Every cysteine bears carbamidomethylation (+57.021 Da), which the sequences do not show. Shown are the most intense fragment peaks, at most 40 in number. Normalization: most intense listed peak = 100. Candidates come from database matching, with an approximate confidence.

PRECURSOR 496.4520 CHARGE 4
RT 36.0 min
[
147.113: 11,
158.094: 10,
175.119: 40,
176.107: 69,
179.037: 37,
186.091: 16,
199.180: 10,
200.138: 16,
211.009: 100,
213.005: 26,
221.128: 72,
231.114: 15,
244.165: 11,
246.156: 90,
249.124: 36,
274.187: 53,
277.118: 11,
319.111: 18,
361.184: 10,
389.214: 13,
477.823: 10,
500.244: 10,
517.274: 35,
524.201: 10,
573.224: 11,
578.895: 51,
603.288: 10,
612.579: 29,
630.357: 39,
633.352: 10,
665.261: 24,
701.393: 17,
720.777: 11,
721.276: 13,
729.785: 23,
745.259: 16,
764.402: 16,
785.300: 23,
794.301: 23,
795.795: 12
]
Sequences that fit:
  FTFEEAAKECENQDAR with a calcium ion in place of two protons (+37.947 Da) (unlocalised) [0.90]
Taxon: Homo sapiens
Assignments: 175.119 -> y1, 246.156 -> y2, 361.184 -> y3, 603.288 -> y5, 665.261 -> y11++, 729.785 -> y12++, 794.301 -> y13++, 578.895 -> y14+++, 612.579 -> y15+++, 249.124 -> b2, 158.094 -> y1-NH3, 720.777 -> y12-H2O++, 721.276 -> y12-NH3++, 785.300 -> y13-H2O++, 231.114 -> b2-H2O, 221.128 -> a2, 200.138 -> AK internal, 277.118 -> FE internal

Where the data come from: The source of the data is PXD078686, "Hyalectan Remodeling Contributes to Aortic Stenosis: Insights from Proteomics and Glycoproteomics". Sampled organism(s): Homo sapiens. The protease used was trypsin. These are HCD spectra acquired on Q Exactive HF.